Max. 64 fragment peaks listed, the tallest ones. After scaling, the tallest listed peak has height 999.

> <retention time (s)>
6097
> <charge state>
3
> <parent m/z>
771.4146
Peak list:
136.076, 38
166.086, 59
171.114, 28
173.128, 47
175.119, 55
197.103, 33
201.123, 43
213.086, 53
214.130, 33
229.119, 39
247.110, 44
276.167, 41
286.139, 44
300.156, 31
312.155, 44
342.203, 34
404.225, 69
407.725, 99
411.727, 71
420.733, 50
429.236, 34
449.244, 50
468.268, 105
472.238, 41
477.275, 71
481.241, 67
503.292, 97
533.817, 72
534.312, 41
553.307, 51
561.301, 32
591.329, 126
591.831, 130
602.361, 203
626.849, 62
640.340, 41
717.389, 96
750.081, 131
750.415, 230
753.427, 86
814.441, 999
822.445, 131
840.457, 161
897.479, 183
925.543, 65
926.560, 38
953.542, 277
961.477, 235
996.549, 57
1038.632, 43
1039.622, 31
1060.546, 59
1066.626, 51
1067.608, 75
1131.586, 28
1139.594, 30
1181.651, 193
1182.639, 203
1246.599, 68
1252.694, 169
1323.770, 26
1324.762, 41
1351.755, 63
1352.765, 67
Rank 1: GRPIESLSLIDAVM(+15.99)PDVVQTR
Confidence: 99%
Alternative assignments: none close
Modified residues: oxidation on M14 | Calculated monoisotopic mass: 2311.2206 Da | Neutral mass: 2311.222 Da | Peptide ends: one end was not made by the enzyme | Order not shown by the fragments: G1-R2, P3-E5
Annotated peaks:
int AV: 171.11
int SL-CO: 173.13
y1: 175.12
b2-NH3: 197.10
int SL: 201.12
int PD: 213.09
b2: 214.13
int ID: 229.12
int VM(+15.99): 247.11
y2: 276.17
int DAV: 286.14
int IDA: 300.16
int PDV: 312.16
int LID: 342.20
y3: 404.23
y7^2: 407.73
b8-H2O^2: 411.73
b8^2: 420.73
int SLID: 429.24
y8-CH4SO^2: 449.24
b9-H2O^2: 468.27
y8-H2O^2: 472.24
b9^2: 477.28
y8^2: 481.24
y4: 503.29
b10^2: 533.82
b5: 553.31
b11^2: 591.33
b11^2 M+1: 591.83
y5: 602.36
b12^2: 626.85
b6: 640.34
y6: 717.39
prec-CH4SO^3: 750.08
prec-CH4SO^3 M+1: 750.42
b7: 753.43
y7: 814.44
b8-H2O: 822.45
b8: 840.46
y8-CH4SO: 897.48
a9: 925.54
b9: 953.54
y8: 961.48
y9-CH4SO: 996.55
a10: 1038.63
y9: 1060.55
b10: 1066.63
y10: 1131.59
b11: 1181.65
y11: 1246.60
b12: 1252.69
a13: 1323.77
a13 M+1: 1324.76
b13: 1351.76
b13 M+1: 1352.77

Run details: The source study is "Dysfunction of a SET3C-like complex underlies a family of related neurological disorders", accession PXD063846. Material from Mus musculus was analysed. Sample conditions: strain: Flp-In T-REx 293; material: cells; genotype: TBLR1 knockout; treatment: bait: wild-type TBLR1-mCherry. Digest: trypsin. The technique used to fragment the peptides was HCD.